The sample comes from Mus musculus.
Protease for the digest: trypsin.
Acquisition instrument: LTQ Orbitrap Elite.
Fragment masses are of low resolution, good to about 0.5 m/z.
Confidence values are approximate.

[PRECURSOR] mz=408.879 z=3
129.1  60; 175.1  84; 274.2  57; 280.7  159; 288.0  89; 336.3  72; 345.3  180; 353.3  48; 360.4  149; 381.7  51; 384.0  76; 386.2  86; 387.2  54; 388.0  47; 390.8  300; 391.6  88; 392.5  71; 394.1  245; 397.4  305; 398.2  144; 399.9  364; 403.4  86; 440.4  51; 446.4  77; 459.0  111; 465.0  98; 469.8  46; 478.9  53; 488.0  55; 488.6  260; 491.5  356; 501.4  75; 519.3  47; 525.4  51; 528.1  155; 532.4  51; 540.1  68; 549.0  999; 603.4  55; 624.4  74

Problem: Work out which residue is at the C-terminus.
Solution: Residue: arginine (R).

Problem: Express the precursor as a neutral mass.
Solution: Taking the proton mass 1.00728 off the m/z and then multiplying by 3 gives 1223.615 Da.

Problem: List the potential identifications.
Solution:
1) KDYEESIKGR	very high

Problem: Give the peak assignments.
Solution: 175.1 y1, 360.4 y3, 280.7 y5++, 345.3 y6++, 491.5 y8++, 549.0 y9++, 519.3 b4-NH3, 488.6 b8-H2O++ or b8-NH3++

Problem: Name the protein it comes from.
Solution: Nebulin (Neb, A0A571BF58), residues 6698 to 6707.

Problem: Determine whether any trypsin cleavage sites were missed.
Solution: 2 found, after K1 and K8.

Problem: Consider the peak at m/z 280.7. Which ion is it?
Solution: Assignment for m/z 280.7: y5++, i.e. the last 5 residues (SIKGR), charge 2+.